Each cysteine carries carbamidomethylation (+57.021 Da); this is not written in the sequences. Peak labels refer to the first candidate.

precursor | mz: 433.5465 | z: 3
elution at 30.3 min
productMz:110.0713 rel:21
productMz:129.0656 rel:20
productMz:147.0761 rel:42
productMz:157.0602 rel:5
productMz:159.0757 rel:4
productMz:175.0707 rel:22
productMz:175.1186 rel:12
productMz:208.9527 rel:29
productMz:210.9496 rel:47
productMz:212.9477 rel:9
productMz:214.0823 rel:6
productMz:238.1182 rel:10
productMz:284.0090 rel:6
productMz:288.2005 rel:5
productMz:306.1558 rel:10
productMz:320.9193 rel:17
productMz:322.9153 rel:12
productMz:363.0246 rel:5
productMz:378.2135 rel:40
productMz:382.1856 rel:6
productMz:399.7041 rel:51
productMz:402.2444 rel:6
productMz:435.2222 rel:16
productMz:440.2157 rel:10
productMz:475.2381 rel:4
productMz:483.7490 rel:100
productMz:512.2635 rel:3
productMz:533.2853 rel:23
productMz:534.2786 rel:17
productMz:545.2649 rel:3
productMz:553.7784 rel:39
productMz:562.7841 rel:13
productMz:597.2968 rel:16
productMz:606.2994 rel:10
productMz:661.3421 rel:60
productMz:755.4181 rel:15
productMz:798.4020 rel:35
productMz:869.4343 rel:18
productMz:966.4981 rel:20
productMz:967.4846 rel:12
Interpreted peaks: 175.1186 [y(1) +R]; 288.2005 [y(2) +L]; 402.2444 [y(3) +N]; 533.2853 [y(4) +M]; 661.3421 [y(5) +Q]; 798.4020 [y(6) +H]; 399.7041 [y(6)(2+)]; 869.4343 [y(7) +A]; 435.2222 [y(7)(2+)]; 966.4981 [y(8) +P]; 483.7490 [y(8)(2+)]; 562.7841 [y(10)(2+) +GT]; 606.2994 [y(11)(2+) +S]; 175.0707 [b(2) +SS]; 475.2381 [y(8)-NH3(2+)]; 553.7784 [y(10)-H2O(2+)]; 597.2968 [y(11)-H2O(2+)]; 157.0602 [b(2)-H2O]; 214.0823 [b(3)-H2O]; 147.0761 [a(2)]; 159.0757 [int GT]; 306.1558 [int PAH]; 110.0713 [immonium H]
Top candidate: SSGTPAHQMNLR (near certain, 99%)
Modifications: none; Share of listed intensity explained: 67%; Bond coverage: 10 of 11; Protein: Fermitin family homolog 2 (FERMT2, Q96AC1); Observed mass: 1297.618 Da; Stretches of unproven order: G3-T4

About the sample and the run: This sample is of Homo sapiens origin. Method used for fragmentation: HCD.